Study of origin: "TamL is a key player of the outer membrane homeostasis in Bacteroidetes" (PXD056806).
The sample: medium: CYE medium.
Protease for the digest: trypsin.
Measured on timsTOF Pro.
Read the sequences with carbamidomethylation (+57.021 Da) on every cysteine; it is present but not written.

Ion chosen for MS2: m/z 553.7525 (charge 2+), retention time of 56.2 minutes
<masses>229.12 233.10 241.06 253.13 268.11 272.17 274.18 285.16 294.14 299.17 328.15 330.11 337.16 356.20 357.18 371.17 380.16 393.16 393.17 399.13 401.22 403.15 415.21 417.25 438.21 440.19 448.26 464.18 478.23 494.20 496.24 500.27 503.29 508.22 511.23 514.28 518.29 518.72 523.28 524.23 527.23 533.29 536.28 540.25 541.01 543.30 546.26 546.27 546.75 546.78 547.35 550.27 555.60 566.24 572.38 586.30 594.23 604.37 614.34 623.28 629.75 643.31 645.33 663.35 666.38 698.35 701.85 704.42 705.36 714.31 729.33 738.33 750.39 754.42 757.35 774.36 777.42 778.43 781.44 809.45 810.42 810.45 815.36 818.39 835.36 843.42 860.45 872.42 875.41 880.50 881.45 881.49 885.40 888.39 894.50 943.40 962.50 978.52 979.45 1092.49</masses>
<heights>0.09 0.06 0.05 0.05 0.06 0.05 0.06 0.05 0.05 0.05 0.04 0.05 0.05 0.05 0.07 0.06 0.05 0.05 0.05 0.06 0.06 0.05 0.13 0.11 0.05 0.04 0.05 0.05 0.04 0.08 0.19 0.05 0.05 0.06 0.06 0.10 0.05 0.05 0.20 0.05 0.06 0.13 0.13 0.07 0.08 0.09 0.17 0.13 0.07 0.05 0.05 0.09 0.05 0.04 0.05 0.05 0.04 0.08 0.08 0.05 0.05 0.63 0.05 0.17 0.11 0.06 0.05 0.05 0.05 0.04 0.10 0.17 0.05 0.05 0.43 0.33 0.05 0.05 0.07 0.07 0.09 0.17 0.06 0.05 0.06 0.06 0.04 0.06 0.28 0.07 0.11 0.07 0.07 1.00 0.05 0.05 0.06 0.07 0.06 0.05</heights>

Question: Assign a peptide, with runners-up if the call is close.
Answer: {"AFMNFYEGK": "99%"}

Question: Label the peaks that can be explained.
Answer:
393.16	int FMN
478.23	y4-H2O
496.24	y4
594.23	b5-NH3
643.31	y5
757.35	y6
888.39	y7

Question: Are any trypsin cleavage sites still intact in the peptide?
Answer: No site was missed.

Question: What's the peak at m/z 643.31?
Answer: The peak at m/z 643.31 is the ion y5, which here means the last 5 residues (FYEGK), charge 1+.

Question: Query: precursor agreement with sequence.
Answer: A theoretical m/z of 553.7524 puts the error at +0.2 ppm.